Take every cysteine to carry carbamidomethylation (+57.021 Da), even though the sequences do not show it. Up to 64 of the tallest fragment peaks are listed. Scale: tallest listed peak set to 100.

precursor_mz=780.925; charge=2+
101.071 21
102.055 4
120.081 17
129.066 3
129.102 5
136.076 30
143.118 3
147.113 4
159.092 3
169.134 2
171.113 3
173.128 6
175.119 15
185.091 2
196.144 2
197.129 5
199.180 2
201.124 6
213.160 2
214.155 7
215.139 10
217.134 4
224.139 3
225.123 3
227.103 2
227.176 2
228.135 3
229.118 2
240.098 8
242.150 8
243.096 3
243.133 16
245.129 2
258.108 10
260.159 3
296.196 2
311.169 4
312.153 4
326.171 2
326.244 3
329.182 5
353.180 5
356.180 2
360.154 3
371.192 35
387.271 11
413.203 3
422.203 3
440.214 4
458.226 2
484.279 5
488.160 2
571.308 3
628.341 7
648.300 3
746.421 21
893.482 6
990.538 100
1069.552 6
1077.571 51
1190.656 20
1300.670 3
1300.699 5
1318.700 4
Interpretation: IEQLSPFPFDLVR - 0.99
Mods: none
Calculated monoisotopic mass: 1559.8348 Da
Backbone bonds with an ion: 8 of 12
Labelled peaks: y8 990.538, y9 1077.571, b3 371.192, y6 746.421, imm. Q 101.071, y10 1190.656, imm. F 120.081, b2 243.133, y1 175.119, y3 387.271, a2 215.139, internal-EQ 258.108, internal-QL 242.150, internal-EQ-18 240.098, internal-QL-28 214.155, y7 893.482, internal-LS 201.124, internal-LS-28 173.128, y11-18 1300.699, b4 484.279, b3-18 353.180, internal-QLS 329.182, imm. E 102.055, internal-QLS-18 311.169, internal-PF-28 217.134, b2-18 225.123, internal-PFD 360.154, b5 571.308, internal-LV 213.160, internal-PF 245.129, internal-EQLS 458.226, internal-SP 185.091, internal-DL 229.118

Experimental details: This one is from Danio rerio. Sample details: material: larval heads. Proteins were proteolysed with trypsin. The data come from Q Exactive. Note that fragments of known charge are reported as if singly charged.